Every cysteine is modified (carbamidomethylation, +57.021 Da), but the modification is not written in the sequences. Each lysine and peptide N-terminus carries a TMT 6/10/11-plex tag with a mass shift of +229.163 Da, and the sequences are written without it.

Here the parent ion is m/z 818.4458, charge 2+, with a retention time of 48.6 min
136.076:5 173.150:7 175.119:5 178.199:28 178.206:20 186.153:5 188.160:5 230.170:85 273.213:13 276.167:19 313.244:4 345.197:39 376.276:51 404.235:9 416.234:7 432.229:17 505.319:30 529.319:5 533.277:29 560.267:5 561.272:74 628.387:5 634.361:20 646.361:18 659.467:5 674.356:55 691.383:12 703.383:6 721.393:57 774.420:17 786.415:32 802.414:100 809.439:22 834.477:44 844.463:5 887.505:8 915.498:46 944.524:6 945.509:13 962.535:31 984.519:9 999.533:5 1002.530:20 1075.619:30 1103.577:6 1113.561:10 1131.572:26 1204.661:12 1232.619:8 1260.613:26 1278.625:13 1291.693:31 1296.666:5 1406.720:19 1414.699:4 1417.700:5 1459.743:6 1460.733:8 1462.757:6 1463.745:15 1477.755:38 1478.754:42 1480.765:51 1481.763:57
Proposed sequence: DSELQLSEEK
How sure: 99%
Chemical formula: C64[13C]8H120N14[15N]2O26; Explained intensity: 68%; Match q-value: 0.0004; Source protein: Serine/threonine-protein phosphatase 4 regulatory subunit 2 (Ppp4r2, Q0VGB7); Taxon: Mus musculus; Neutral mass: 1634.877 Da; Order not fixed by the main ion series: none
Identified fragments:
mz,ion
230.170,intact tag
345.197,b1
376.276,y1
404.235,a2
432.229,b2
505.319,y2
533.277,a3
561.272,b3
634.361,y3
646.361,a4
674.356,b4
703.383,y4-H2O
721.393,y4
774.420,a5
802.414,b5
809.439,prec-H2O++
834.477,y5
887.505,a6
915.498,b6
944.524,y6-H2O
945.509,y6-NH3
962.535,y6
984.519,b7-H2O
1002.530,b7
1075.619,y7
1103.577,a8
1113.561,b8-H2O
1131.572,b8
1204.661,y8
1232.619,a9
1260.613,b9
1291.693,y9

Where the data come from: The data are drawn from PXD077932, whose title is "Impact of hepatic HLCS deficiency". The sample was obtained from Mus musculus. Protease: trypsin. Note that the data were acquired on Orbitrap Fusion Lumos with HCD fragmentation.